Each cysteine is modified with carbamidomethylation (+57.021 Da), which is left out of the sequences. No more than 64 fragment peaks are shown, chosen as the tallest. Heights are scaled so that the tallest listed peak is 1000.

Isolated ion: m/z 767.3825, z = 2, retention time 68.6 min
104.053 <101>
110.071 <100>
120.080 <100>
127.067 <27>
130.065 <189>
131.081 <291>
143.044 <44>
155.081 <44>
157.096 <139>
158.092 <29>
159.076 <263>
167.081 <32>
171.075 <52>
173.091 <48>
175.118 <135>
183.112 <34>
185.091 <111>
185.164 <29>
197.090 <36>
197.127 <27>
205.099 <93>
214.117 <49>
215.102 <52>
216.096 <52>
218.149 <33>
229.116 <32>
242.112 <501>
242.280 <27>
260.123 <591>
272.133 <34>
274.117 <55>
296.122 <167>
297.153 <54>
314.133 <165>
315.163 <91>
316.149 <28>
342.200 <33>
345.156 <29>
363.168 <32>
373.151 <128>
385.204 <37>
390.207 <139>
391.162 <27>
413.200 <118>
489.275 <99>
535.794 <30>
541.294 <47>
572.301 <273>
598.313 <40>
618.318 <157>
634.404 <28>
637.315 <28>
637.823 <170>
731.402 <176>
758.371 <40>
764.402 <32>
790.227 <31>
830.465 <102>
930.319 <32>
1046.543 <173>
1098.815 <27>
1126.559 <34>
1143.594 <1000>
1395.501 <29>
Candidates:
* SATMPSEVLEVTNR, high
PTMs: none
Chemical formula: C63H108N18O24S
Theoretical neutral mass: 1532.7505 Da
Precursor error: -0.0 ppm
Share of listed intensity explained: 80%
Cleavages seen: 10 of 13
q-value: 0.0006
Fragment ions:
104.053 <101> <imm. M>
110.071 <100> <?>
120.080 <100> <?>
127.067 <27> <?>
130.065 <189> <?>
131.081 <291> <a2>
143.044 <44> <?>
155.081 <44> <int AT-H2O>
157.096 <139> <int PS-CO>
158.092 <29> <y1-NH3>
159.076 <263> <b2>
167.081 <32> <int PS-H2O>
171.075 <52> <?>
173.091 <48> <int AT>
175.118 <135> <y1>
183.112 <34> <?>
185.091 <111> <int PS>
185.164 <29> <?>
197.090 <36> <?>
197.127 <27> <?>
205.099 <93> <?>
214.117 <49> <?>
215.102 <52> <?>
216.096 <52> <int TN>
218.149 <33> <?>
229.116 <32> <int EV>
242.112 <501> <b3-H2O>
242.280 <27> <?>
260.123 <591> <b3>
272.133 <34> <y2-NH3>
274.117 <55> <?>
296.122 <167> <int PSE-H2O>
297.153 <54> <int VTN-H2O>
314.133 <165> <int PSE>
315.163 <91> <int VTN>
316.149 <28> <int SEV>
342.200 <33> <int EVL>
345.156 <29> <?>
363.168 <32> <a4>
373.151 <128> <b4-H2O>
385.204 <37> <?>
390.207 <139> <y3>
391.162 <27> <b4>
413.200 <118> <int PSEV>
489.275 <99> <y4>
535.794 <30> <?>
541.294 <47> <?>
572.301 <273> <y10^2>
598.313 <40> <?>
618.318 <157> <y5>
634.404 <28> <?>
637.315 <28> <?>
637.823 <170> <y11^2>
731.402 <176> <y6>
758.371 <40> <precursor-H2O^2>
764.402 <32> <?>
790.227 <31> <?>
830.465 <102> <y7>
930.319 <32> <?>
1046.543 <173> <y9>
1098.815 <27> <?>
1126.559 <34> <?>
1143.594 <1000> <y10>
1395.501 <29> <?>

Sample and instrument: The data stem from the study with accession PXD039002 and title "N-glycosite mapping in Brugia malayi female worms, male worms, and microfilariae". The sample derives from Brugia malayi. Conditions of this sample: material: whole worms; time: adult female; treatment: PNGase F deglycosylation in 18O water; extract: total tryptic peptides (no enrichment). enzyme=trypsin. MS instrument: Q Exactive | fragmentation: HCD.